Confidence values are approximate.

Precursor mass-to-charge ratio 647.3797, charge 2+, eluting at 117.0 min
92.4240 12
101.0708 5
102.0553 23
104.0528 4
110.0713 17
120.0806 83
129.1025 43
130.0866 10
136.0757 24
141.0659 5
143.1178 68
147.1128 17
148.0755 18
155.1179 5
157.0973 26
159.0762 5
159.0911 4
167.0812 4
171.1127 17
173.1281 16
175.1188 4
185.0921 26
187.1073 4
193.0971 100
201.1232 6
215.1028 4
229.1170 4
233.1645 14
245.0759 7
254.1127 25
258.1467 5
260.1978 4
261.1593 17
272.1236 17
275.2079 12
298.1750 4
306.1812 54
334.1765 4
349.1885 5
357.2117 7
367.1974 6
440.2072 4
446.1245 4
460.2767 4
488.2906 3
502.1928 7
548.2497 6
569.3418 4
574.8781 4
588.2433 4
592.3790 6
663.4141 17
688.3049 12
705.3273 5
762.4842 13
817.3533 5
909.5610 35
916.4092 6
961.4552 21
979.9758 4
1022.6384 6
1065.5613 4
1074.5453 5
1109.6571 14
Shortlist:
* SPSIFVAFGLKK (very high, 99%)
Backbone bonds with an ion: 8 of 11 | From protein: Isoleucine--tRNA ligase (ileS, P56456) | Position in protein: 208-219 | Organism: Helicobacter pylori | Observed mass: 1292.745 Da
Labelled peaks:
120.0806  imm(F)
129.1025  y1-H2O
909.5610  y8
185.0921  b2
157.0973  a2
254.1127  b3-H2O
663.4141  y6
147.1128  y1
272.1236  b3
1109.6571  y10
762.4842  y7
275.2079  y2
130.0866  y1-NH3
367.1974  b4-H2O
1022.6384  y9
592.3790  y5
167.0812  b2-H2O
298.1750  int(PSI)

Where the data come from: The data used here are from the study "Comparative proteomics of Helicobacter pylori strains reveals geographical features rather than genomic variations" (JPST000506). Sample conditions: organism: Helicobacter pylori. Protein digestion was performed with trypsin.